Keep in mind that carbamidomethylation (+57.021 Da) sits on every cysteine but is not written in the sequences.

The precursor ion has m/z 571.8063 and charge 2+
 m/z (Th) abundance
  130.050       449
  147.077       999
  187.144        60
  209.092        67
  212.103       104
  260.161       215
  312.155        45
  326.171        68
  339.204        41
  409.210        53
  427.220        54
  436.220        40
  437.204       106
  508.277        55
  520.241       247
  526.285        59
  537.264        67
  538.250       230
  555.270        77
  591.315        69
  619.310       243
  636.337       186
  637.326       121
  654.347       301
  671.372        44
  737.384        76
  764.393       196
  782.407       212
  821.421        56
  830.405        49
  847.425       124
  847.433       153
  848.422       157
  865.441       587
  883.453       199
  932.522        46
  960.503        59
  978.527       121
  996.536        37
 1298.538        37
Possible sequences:
1. QPLDTVQTLQ	confident
Chemical formula: C49H83N13O18 | Monoisotopic mass: 1141.5979 Da | Precursor mass error: +0.1 ppm | Bonds covered: 5 of 9 | Order not shown by the fragments: Q1-L3, D4-V6
Annotated peaks:
147.077  y1
865.441  b8-H2O
130.050  y1-NH3
654.347  b6
538.250  b5-NH3
260.161  y2
782.407  b7
883.453  b8
764.393  b7-H2O
636.337  b6-H2O
978.527  b9-H2O
637.326  b6-NH3
437.204  b4-NH3
326.171  int PLD
209.092  b2-NH3
537.264  b5-H2O
526.285  int PLDTV
427.220  int PLDT
671.372  y6-H2O
339.204  b3
436.220  b4-H2O
996.536  b9

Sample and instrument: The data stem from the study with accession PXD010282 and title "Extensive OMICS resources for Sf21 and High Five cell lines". Organisms in this study: Spodoptera frugiperda and Trichoplusia ni. Recorded for this sample: strain: High Five; material: cells; extract: tryptic peptides, high pH reversed-phase prefractionated; method: MaxQuant Andromeda peak list, HCD FTMS. Cleavage enzyme: trypsin. Fragment m/z values are singly charged equivalents where a charge could be assigned, and as recorded otherwise.